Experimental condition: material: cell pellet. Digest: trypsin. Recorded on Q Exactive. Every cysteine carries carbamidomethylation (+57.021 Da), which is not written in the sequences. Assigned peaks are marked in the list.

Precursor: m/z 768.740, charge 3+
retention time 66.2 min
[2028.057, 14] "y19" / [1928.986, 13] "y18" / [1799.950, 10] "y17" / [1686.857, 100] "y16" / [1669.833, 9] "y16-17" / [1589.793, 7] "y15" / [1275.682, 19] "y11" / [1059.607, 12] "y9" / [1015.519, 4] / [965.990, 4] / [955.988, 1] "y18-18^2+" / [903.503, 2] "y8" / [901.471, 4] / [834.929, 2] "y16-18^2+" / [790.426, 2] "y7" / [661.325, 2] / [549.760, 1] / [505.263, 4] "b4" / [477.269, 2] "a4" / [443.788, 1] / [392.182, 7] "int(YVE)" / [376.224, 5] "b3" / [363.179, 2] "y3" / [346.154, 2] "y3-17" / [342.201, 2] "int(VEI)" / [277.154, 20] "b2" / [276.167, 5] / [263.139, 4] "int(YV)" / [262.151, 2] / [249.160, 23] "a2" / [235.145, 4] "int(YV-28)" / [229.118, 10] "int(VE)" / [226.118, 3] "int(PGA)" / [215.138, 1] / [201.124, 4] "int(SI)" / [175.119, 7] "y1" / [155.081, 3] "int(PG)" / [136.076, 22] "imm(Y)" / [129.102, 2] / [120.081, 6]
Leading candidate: IYVEIPGAADTDRINSIIMGR, probability 0.99
Modified residues: none | Chemical formula: C100H166N28O32S | Backbone bonds with an ion: 11 of 20 | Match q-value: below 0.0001 | Protein match: Protein translocase subunit SecD (secD, A0A0B7H0V4) | Precursor neutral mass: 2303.198 Da | Residues the ladder does not order: I1-Y2, G7-D10, T11-D12, N15-I18, M19-G20